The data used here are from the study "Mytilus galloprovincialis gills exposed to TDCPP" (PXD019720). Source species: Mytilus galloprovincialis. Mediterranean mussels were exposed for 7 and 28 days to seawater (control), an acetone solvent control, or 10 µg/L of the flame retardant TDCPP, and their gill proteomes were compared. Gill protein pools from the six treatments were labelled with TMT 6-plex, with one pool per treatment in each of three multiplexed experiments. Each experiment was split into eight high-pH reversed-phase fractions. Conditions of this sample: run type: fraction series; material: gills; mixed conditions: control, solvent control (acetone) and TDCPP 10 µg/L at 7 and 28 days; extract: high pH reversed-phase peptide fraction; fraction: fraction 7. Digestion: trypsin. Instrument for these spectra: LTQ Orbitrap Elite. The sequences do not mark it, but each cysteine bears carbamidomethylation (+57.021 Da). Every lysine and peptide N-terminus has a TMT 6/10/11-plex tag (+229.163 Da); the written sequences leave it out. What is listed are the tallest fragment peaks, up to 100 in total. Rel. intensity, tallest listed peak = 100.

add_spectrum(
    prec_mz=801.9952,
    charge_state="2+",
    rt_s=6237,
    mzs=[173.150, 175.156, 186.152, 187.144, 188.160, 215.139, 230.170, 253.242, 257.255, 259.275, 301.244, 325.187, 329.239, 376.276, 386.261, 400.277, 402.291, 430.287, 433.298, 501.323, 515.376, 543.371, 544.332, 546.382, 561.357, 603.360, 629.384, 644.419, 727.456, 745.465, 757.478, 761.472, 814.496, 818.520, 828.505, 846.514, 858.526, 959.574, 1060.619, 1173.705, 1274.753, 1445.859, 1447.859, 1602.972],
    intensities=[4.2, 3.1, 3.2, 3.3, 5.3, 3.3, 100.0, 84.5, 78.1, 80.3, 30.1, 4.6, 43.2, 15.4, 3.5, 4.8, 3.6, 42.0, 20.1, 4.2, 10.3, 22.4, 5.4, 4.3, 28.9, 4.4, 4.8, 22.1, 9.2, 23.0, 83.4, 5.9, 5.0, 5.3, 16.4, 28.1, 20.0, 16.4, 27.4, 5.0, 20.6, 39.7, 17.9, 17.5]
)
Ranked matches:
* VTITTTPVQGK (confidence 0.99)
Modifications: only the fixed ones
Molecular formula: C66[13C]8H129N15[15N]2O21
Error: +0.0 ppm
Intensity explained: 62%
Backbone bonds with an ion: 9 of 10
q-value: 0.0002
Source protein: Hemicentin (MGAL_10B052986, A0A8B6GHQ6)
Species: Mytilus galloprovincialis
Precursor neutral mass: 1601.976 Da
Order not shown by the fragments: P7-V8
Peak assignments: 187.14 is int(TI-28), 215.14 is int(TI), 230.17 is whole tag, 301.24 is a1, 325.19 is int(PVQ), 329.24 is b1, 376.28 is y1, 402.29 is a2, 430.29 is b2, 433.30 is y2, 515.38 is a3, 543.37 is b3, 544.33 is y3-17, 561.36 is y3, 644.42 is b4, 727.46 is b5-18, 745.47 is b5, 757.48 is y5, 818.52 is a6, 828.51 is b6-18, 846.51 is b6, 858.53 is y6, 959.57 is y7, 1060.62 is y8, 1173.71 is y9, 1274.75 is y10